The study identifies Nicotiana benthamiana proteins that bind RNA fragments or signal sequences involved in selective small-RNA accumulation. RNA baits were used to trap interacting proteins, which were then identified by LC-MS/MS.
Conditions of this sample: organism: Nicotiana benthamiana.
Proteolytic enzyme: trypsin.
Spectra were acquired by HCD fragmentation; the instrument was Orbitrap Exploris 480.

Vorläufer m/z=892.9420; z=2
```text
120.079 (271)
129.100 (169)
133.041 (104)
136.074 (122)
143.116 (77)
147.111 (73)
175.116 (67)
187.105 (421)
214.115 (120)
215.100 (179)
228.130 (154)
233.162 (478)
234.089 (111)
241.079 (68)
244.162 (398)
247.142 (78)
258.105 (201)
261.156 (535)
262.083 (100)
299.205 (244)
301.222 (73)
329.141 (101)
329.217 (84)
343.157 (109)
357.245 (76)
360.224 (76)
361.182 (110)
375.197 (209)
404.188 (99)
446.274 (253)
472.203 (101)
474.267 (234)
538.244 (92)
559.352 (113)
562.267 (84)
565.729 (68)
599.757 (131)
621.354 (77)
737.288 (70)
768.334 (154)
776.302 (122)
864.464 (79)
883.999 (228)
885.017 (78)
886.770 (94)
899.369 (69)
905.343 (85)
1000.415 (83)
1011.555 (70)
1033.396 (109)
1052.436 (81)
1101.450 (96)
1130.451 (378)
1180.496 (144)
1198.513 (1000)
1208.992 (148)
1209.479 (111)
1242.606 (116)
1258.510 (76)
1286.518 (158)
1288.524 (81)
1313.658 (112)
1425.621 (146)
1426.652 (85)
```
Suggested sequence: IFVGGIPTTMTEDEFK
Confidence: 99%
Precursor mass error: -0.4 ppm | Explained intensity: 39% | Neutral mass: 1783.869 Da | Order taken from the database: I1-F2, P7-T8, T11-E12, D13-F15
What each peak is: imm F = 120.08 | y1-18 = 129.10 | y1 = 147.11 | internal VGG = 214.12 | internal GGI = 228.13 | a2 = 233.16 | b2 = 261.16 | b3 = 360.22 | internal FVGG = 361.18 | b5 = 474.27 | y4 = 538.24 | y10^2 = 599.76 | y6 = 768.33 | y7 = 899.37 | y8 = 1000.42 | y10-18 = 1180.50 | y10 = 1198.51